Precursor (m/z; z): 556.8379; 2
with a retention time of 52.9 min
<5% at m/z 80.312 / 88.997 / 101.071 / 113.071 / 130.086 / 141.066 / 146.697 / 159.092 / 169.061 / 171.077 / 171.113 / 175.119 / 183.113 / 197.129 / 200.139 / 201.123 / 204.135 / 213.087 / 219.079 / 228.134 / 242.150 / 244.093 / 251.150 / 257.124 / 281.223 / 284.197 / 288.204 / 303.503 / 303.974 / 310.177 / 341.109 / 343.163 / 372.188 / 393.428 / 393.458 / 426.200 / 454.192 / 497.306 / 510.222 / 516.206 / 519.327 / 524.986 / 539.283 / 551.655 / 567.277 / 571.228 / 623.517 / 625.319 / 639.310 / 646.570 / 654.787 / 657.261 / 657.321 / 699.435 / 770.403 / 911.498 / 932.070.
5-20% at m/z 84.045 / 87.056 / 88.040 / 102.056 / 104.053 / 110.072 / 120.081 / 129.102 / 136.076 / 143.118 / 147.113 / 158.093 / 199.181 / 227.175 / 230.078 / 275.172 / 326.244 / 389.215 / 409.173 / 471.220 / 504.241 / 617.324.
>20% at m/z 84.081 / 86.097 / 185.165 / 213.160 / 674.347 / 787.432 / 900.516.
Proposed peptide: VIILGLDNAGK
Estimated confidence: 0.85
Other possibilities: VLILGLDNAGK 0.15
Leucine and isoleucine cannot be told apart here.
Molecular formula: C50H89N13O15
Precursor mass error: +1.0 ppm
Explained intensity: 74%
Bonds covered: 9 of 10
Precursor neutral mass: 1111.661 Da
Labelled peaks, taking the likeliest candidate: 84.081 -> imm K-NH3; 86.097 -> imm L/I; 87.056 -> imm N; 88.040 -> imm D; 129.102 -> y1-H2O+; 130.086 -> y1-NH3+; 143.118 -> LG-CO internal; 147.113 -> y1+; 171.113 -> LG internal; 185.165 -> a2+; 199.181 -> II-CO internal; 204.135 -> y2+; 213.160 -> b2+; 227.175 -> II internal; 230.078 -> DN internal; 275.172 -> y3+; 284.197 -> ILG internal; 326.244 -> b3+; 343.163 -> LDN internal; 372.188 -> y4-NH3+; 389.215 -> y4+; 504.241 -> y5+; 617.324 -> y6+; 657.321 -> y7-NH3+; 674.347 -> y7+; 770.403 -> y8-NH3+; 787.432 -> y8+; 900.516 -> y9+

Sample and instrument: The sample comes from Schistosoma mansoni. Protease for the digest: trypsin.